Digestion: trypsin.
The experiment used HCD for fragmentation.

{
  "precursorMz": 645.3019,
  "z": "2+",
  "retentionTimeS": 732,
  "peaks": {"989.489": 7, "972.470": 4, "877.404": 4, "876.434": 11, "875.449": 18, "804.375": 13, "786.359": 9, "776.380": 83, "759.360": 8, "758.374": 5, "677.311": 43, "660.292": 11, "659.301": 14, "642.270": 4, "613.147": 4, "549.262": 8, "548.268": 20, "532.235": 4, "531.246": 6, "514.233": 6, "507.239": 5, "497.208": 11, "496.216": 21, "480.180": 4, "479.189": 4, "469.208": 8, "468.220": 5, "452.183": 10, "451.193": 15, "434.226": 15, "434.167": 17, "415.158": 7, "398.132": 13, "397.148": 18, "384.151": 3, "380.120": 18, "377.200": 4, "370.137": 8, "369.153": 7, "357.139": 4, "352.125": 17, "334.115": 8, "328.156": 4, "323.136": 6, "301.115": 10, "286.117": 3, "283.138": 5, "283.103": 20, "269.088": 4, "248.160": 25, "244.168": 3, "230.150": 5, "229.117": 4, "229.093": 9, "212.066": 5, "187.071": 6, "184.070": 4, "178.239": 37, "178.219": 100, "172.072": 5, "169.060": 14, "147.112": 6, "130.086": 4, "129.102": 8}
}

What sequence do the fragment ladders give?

For the precursor at m/z 645.3019 in charge state 2+, the neutral mass is 1288.589 Da.

y series (read from the C-terminus; start 19.018, water plus a proton):
y1 147.112: +128.094 = K
y2 248.160: +101.048 = T
y3 377.200: +129.040 = E
y4 434.226: +57.026 = G
y5 548.268: +114.042 = N
y6 677.311: +129.043 = E
y7 776.380: +99.069 = V
y8 875.449: +99.069 = V
y9 989.489: +114.040 = N
Gap between the last y ion and the whole peptide (MH+): 300.11 = a gap consistent with H + Y, or N + W

The b series is read from the N-terminus and starts from a proton (1.007):
b? 187.071: +186.064 = a gap consistent with W, or A + D, or E + G
b? 301.115: +114.044 = N
b? 415.158: +114.043 = N

From these steps alone: {186.064}NNVVENGETK.

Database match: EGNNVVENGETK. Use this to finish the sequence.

EG weighs 186.064, for the gap of 186.064.
The peptide's calculated mass is 1288.590 Da.

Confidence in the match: 0.99
Fragment annotation: 129.102 (y1-18), 130.086 (y1-17), 147.112 (y1), 169.060 (b2-18), 172.072 (int(GN)), 187.071 (b2), 229.093 (int(NN)), 229.117 (int(VE)), 230.150 (y2-18), 248.160 (y2), 283.103 (b3-18), 286.117 (int(GNN)), 301.115 (b3), 377.200 (y3), 397.148 (b4-18), 398.132 (b4-17), 415.158 (b4), 434.226 (y4), 496.216 (b5-18), 531.246 (y5-17), 548.268 (y5), 659.301 (y6-18), 677.311 (y6), 758.374 (y7-18), 759.360 (y7-17), 776.380 (y7), 875.449 (y8), 972.470 (y9-17), 989.489 (y9)